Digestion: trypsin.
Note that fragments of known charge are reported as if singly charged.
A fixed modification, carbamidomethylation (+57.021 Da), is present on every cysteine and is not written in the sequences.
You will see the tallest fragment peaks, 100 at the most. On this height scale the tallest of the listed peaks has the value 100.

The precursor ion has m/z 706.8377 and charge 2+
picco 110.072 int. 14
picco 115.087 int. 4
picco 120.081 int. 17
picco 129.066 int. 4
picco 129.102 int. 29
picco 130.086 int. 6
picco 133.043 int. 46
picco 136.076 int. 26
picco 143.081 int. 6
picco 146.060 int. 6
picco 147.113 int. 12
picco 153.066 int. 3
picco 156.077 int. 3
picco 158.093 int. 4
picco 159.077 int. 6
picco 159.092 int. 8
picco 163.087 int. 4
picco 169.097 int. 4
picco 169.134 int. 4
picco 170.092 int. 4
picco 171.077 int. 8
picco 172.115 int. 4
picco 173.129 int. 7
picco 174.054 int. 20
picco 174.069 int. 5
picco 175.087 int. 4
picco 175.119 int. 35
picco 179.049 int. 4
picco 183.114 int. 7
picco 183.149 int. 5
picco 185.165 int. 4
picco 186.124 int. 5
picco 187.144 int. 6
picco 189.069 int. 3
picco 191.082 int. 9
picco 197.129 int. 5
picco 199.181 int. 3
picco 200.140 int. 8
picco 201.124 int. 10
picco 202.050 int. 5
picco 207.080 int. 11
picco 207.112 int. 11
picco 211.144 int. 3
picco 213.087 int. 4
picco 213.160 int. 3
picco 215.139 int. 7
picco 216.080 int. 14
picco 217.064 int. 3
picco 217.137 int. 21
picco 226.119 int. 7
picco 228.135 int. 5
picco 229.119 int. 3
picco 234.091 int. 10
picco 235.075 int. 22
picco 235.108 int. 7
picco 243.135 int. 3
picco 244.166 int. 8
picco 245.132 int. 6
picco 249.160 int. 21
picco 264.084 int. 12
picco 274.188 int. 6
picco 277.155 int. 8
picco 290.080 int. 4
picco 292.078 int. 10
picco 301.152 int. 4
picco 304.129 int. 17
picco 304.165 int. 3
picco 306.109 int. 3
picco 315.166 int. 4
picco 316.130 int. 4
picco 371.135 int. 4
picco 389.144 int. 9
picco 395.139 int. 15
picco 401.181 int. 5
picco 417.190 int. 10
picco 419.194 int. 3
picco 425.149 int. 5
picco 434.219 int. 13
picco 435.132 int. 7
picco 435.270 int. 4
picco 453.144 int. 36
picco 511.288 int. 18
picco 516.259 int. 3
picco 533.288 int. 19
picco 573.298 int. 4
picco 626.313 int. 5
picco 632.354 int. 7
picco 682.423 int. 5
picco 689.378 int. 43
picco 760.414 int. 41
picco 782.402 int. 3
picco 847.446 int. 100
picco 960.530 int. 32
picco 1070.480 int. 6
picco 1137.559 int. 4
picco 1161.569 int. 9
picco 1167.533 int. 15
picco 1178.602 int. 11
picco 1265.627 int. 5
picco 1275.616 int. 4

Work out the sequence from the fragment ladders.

Charge 2+ and m/z 706.8377 put the neutral mass of the precursor at 1411.661 Da.

y-ion series, C-terminus onward, starting at 19.018 (water plus a proton):
y1 175.119: +156.101 = R
y2 274.188: +99.069 = V
y3 434.219: +160.031 = C(+57.02)
y4 533.288: +99.069 = V
y5 632.354: +99.066 = V
y6 689.378: +57.024 = G
y7 760.414: +71.036 = A
y8 847.446: +87.032 = S
y9 960.530: +113.084 = L/I
y(n) 1178.602: +218.072 = a gap (could be A + M(+15.99), or M + S, in either order)
y(n) 1265.627: +87.025 = S
From the final y ion to the full peptide (MH+): 147.04 = M(+15.99)

Reading the b ions from the N-terminus, with a proton (1.007) as the start:
b2 235.075: +234.068 = a gap (could be M(+15.99) + S, in either order)
b(n) 453.144: +218.069 = a gap (could be A + M(+15.99), or M + S, in either order)

These steps get as far as M[+15.9949]S{218.069}LSAGVVCVR, leaving the gaps open. Each L may be isoleucine.

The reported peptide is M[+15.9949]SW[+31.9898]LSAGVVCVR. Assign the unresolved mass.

Gap 218.069 -> W[+31.9898] (218.069)
Total: 1411.659 Da calculated, 1411.661 Da from the precursor.

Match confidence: probable, 90%
Explained peaks: 129.066 -> int AG, 133.043 -> imm(C(cam)), 158.093 -> y1-NH3, 159.077 -> int SA, 159.092 -> imm(W), 171.077 -> b2-CH4SO, 173.129 -> int LS-CO, 175.119 -> y1, 183.114 -> int LS-H2O, 201.124 -> int LS, 207.080 -> a2, 217.064 -> b2-H2O, 228.135 -> int AGV, 235.075 -> b2, 274.188 -> y2, 306.109 -> int SW[+31.9898], 315.166 -> int SAGV, 389.144 -> b3-CH4SO, 401.181 -> int SW[+31.9898]L-H2O, 417.190 -> y3-NH3, 419.194 -> int SW[+31.9898]L, 425.149 -> a3, 434.219 -> y3, 435.132 -> b3-H2O, 453.144 -> b3, 516.259 -> y4-NH3, 533.288 -> y4, 632.354 -> y5, 689.378 -> y6, 760.414 -> y7, 847.446 -> y8, 960.530 -> y9, 1161.569 -> y10-NH3, 1178.602 -> y10, 1265.627 -> y11